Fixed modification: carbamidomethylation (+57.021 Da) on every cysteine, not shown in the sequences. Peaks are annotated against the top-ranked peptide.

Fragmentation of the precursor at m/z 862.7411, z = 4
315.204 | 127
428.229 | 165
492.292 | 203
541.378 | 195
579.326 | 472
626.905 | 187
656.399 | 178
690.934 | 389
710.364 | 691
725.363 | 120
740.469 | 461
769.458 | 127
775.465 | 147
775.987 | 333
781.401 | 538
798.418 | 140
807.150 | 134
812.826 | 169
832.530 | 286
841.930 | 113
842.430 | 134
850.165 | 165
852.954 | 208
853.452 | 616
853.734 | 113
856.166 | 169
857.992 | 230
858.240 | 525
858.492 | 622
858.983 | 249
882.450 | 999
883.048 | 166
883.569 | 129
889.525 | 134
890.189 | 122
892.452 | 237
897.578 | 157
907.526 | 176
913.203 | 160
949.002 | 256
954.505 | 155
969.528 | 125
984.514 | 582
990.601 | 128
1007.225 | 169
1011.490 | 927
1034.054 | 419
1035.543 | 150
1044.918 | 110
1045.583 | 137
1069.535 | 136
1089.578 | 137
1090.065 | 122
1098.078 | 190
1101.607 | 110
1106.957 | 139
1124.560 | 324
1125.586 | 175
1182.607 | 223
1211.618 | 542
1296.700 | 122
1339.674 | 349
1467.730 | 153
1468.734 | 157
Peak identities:
* 882.45 = y8+
* 1011.49 = y9+
* 710.36 = y6+
* 858.49 = precursor-NH3++++ isotope
* 984.51 = y18++
* 1211.62 = y11+
* 781.40 = y7+
* 858.24 = precursor-NH3++++
* 579.33 = y5+
* 740.47 = b13++
* 1034.05 = y19++
* 690.93 = b12++
* 1339.67 = y12+
* 775.99 = b14++
* 1124.56 = y10+
* 832.53 = b15++
* 949.00 = y17++
* 892.45 = y16++
* 857.99 = precursor-H2O++++
* 492.29 = y4+
* 541.38 = b5+
* 1098.08 = y20++
* 626.91 = b11++
* 656.40 = b6+
* 1007.23 = y27+++
* 812.83 = b22+++
* 883.05 = b16++
* 913.20 = b25+++
* 897.58 = b8+
* 1468.73 = y13+ isotope
* 1467.73 = y13+
* 798.42 = y14++
* 1106.96 = y30+++
* 1089.58 = y20-NH3++
* 842.43 = y15++ isotope
* 889.53 = b24+++
* 990.60 = b18++
* 315.20 = b3+
* 969.53 = y26+++
* 725.36 = y13-H2O++
* 841.93 = y15++
* 1044.92 = y28+++
Candidate sequences:
  KSVLLDKIKNLQVALTSKQQSLETAMSFVAR picked at isotope +1, fairly high
Chemical formula: C152H264N42O46S
Share of listed intensity explained: 77%
Bonds covered: 23 of 30
Source protein: Collagen alpha-3(VI) chain (COL6A3, P12111)
Taxon: Homo sapiens
Neutral mass: 3446.935 Da (M+1 peak)
Residues the ladder does not order: S2-V3, K7-I8, K9-L11, F28-R31

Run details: Taxonomy: Homo sapiens. Sample conditions: material: lung tissue; clinical group: lung adenocarcinoma tumor; method: nanoLC-MS/MS, Q Exactive Plus, data-dependent, label-free. The peptides result from digestion with trypsin. Which fragmentation method? HCD.